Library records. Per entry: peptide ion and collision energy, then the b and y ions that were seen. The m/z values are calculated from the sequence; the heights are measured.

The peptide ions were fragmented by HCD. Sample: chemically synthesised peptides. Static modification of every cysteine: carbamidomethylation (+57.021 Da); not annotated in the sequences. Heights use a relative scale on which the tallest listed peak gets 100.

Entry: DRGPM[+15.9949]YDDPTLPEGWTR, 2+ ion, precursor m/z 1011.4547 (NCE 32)
175.119 ; intensité 3 = y1
272.135 ; intensité 2 = b2
519.267 ; intensité 13 = y4
745.363 ; intensité 12 = y6
851.335 ; intensité 9 = b7
858.447 ; intensité 2 = y7
953.941 ; intensité 11 = y16²⁺
966.362 ; intensité 33 = b8
1056.547 ; intensité 100 = y9
1171.574 ; intensité 12 = y10
1277.547 ; intensité 2 = b11

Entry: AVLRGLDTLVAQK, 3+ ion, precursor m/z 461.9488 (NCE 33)
147.113 ; intensité 34 = y1
171.113 ; intensité 36 = b2
223.142 ; intensité 4 = y4²⁺
249.163 ; intensité 29 = b5²⁺
275.171 ; intensité 25 = y2
279.684 ; intensité 2 = y5²⁺
284.197 ; intensité 4 = b3
346.208 ; intensité 75 = y3
413.743 ; intensité 8 = b8²⁺
440.298 ; intensité 5 = b4
445.277 ; intensité 100 = y4
497.319 ; intensité 4 = b5
550.825 ; intensité 5 = y10²⁺
558.361 ; intensité 24 = y5
607.367 ; intensité 94 = y11²⁺
610.404 ; intensité 9 = b6
656.901 ; intensité 15 = y12²⁺
659.409 ; intensité 13 = y6
725.430 ; intensité 61 = b7
774.436 ; intensité 6 = y7
826.478 ; intensité 52 = b8
939.562 ; intensité 31 = b9
1038.631 ; intensité 2 = b10

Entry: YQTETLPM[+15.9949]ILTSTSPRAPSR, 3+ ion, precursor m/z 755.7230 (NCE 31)
175.119 ; intensité 9 = y1
292.129 ; intensité 39 = b2
342.201 ; intensité 2 = y6²⁺
393.177 ; intensité 7 = b3
430.241 ; intensité 2 = y4
479.757 ; intensité 2 = y9²⁺
530.281 ; intensité 5 = y10²⁺
586.823 ; intensité 5 = y11²⁺
643.365 ; intensité 4 = y12²⁺
716.882 ; intensité 3 = y13²⁺
765.409 ; intensité 100 = y14²⁺
821.951 ; intensité 18 = y15²⁺
872.475 ; intensité 27 = y16²⁺
936.996 ; intensité 26 = y17²⁺
958.506 ; intensité 3 = y9
987.520 ; intensité 70 = y18²⁺

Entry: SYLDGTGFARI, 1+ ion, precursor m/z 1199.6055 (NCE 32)
251.103 ; intensité 3 = b2
288.203 ; intensité 1 = y2
359.240 ; intensité 1 = y3
364.187 ; intensité 1 = b3
479.214 ; intensité 1 = b4
506.309 ; intensité 1 = y4
536.235 ; intensité 1 = b5
563.330 ; intensité 2 = y5
637.283 ; intensité 1 = b6
664.378 ; intensité 1 = y6
694.304 ; intensité 1 = b7
721.399 ; intensité 100 = y7
836.426 ; intensité 3 = y8
841.373 ; intensité 2 = b8
912.410 ; intensité 1 = b9
1068.511 ; intensité 7 = b10

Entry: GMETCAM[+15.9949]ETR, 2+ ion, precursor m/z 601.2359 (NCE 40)
175.119 ; intensité 87 = y1
189.069 ; intensité 100 = b2
276.167 ; intensité 94 = y2
318.112 ; intensité 16 = b3
392.160 ; intensité 5 = y6²⁺
405.209 ; intensité 41 = y3
552.245 ; intensité 40 = y4
623.282 ; intensité 65 = y5
783.312 ; intensité 35 = y6
884.360 ; intensité 32 = y7
1013.403 ; intensité 14 = y8

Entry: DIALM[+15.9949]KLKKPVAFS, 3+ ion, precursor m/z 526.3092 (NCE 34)
106.050 ; intensité 16 = y1
229.118 ; intensité 37 = b2
253.118 ; intensité 19 = y2
300.155 ; intensité 15 = b3
413.239 ; intensité 2 = b4
520.277 ; intensité 10 = y5
560.275 ; intensité 1 = b5
582.844 ; intensité 15 = y10²⁺
627.386 ; intensité 2 = b11²⁺
639.386 ; intensité 17 = y11²⁺
648.372 ; intensité 8 = y6
662.905 ; intensité 6 = b12²⁺
674.905 ; intensité 100 = y12²⁺
736.439 ; intensité 6 = b13²⁺
776.466 ; intensité 9 = y7
801.454 ; intensité 1 = b7
889.551 ; intensité 6 = y8
1017.646 ; intensité 5 = y9

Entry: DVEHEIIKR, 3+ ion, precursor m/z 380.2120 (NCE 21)
175.119 ; intensité 3 = y1
208.653 ; intensité 1 = y3²⁺
215.103 ; intensité 14 = b2
265.195 ; intensité 3 = y4²⁺
303.214 ; intensité 6 = y2
329.716 ; intensité 2 = y5²⁺
344.145 ; intensité 1 = b3
398.245 ; intensité 23 = y6²⁺
416.298 ; intensité 8 = y3
462.767 ; intensité 100 = y7²⁺
481.204 ; intensité 1 = b4
512.301 ; intensité 5 = y8²⁺
529.382 ; intensité 4 = y4
610.247 ; intensité 3 = b5
658.425 ; intensité 8 = y5
723.331 ; intensité 2 = b6

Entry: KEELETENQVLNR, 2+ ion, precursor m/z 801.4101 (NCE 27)
175.119 ; intensité 20 = y1
258.145 ; intensité 20 = b2
289.162 ; intensité 25 = y2
387.187 ; intensité 27 = b3
402.246 ; intensité 37 = y3
500.271 ; intensité 22 = b4
501.314 ; intensité 18 = y4
629.314 ; intensité 39 = b5
730.362 ; intensité 15 = b6
737.363 ; intensité 7 = y12²⁺
743.416 ; intensité 45 = y6
859.404 ; intensité 16 = b7
872.458 ; intensité 38 = y7
973.506 ; intensité 100 = y8
1101.506 ; intensité 8 = b9
1102.549 ; intensité 90 = y9
1200.574 ; intensité 21 = b10
1215.633 ; intensité 55 = y10
1313.658 ; intensité 12 = b11
1344.675 ; intensité 80 = y11
1427.701 ; intensité 11 = b12
1473.718 ; intensité 57 = y12

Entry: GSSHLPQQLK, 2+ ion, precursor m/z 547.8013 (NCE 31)
145.061 ; intensité 1 = b2
147.113 ; intensité 12 = y1
260.197 ; intensité 9 = y2
290.148 ; intensité 1 = b6²⁺
354.177 ; intensité 17 = b7²⁺
369.152 ; intensité 28 = b4
388.255 ; intensité 7 = y3
418.206 ; intensité 6 = b8²⁺
432.259 ; intensité 17 = y7²⁺
474.749 ; intensité 1 = b9²⁺
475.775 ; intensité 10 = y8²⁺
482.236 ; intensité 42 = b5
516.314 ; intensité 3 = y4
519.291 ; intensité 4 = y9²⁺
579.289 ; intensité 1 = b6
613.367 ; intensité 100 = y5
707.347 ; intensité 6 = b7
726.451 ; intensité 29 = y6
835.406 ; intensité 12 = b8
863.510 ; intensité 5 = y7
948.490 ; intensité 5 = b9
950.542 ; intensité 2 = y8

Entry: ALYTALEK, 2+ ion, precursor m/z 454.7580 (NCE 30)
147.113 ; intensité 9 = y1
185.128 ; intensité 34 = b2
276.155 ; intensité 8 = y2
281.166 ; intensité 1 = y5²⁺
348.192 ; intensité 2 = b3
362.697 ; intensité 9 = y6²⁺
389.239 ; intensité 8 = y3
419.239 ; intensité 4 = y7²⁺
449.239 ; intensité 5 = b4
460.277 ; intensité 16 = y4
561.324 ; intensité 34 = y5
724.388 ; intensité 100 = y6
837.472 ; intensité 6 = y7